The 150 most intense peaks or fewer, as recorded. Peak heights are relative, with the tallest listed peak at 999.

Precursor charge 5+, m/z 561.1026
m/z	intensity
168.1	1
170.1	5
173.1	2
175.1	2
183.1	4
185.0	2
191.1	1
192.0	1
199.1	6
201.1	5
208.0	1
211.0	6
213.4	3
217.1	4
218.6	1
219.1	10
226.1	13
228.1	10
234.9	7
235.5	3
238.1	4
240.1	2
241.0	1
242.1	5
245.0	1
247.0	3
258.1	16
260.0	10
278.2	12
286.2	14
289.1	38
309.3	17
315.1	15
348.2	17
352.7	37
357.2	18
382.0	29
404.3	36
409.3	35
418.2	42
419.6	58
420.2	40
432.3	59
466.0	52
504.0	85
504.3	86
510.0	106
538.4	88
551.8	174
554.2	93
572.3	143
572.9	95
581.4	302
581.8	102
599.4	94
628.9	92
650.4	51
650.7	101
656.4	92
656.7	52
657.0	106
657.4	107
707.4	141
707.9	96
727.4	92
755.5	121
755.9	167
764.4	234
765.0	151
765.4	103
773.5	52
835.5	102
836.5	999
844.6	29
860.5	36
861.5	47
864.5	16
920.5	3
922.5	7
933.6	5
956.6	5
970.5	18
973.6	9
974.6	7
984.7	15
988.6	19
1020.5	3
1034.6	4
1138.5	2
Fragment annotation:
  418.2 b7++
  510.0 y12+++
  581.4 b11++
  599.4 y9++
  628.9 b12-H2O++
  650.4 y5-H2O
  656.4 y17+++
  657.0 y10++
  707.4 y11++
  755.5 y12-H2O++
  764.4 y12++
  835.5 b7
Suggested sequence: DRVHITIPAASINTDYPLRDQHLR
Conf.: 0.90
Formula: C122H197N39O37; Theoretical neutral mass: 2800.4733 Da; Precursor error: +1.2 ppm; Share of listed intensity explained: 29%; Cleavages seen: 6 of 23; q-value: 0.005; Observed mass: 2800.477 Da

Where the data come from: Sample organism: Acidithiobacillus caldus. Experimental condition: material: planktonic cells. Protease for the digest: trypsin. MS instrument: LTQ Orbitrap Elite. Fragments were measured at unit resolution, so match them within 0.5 m/z.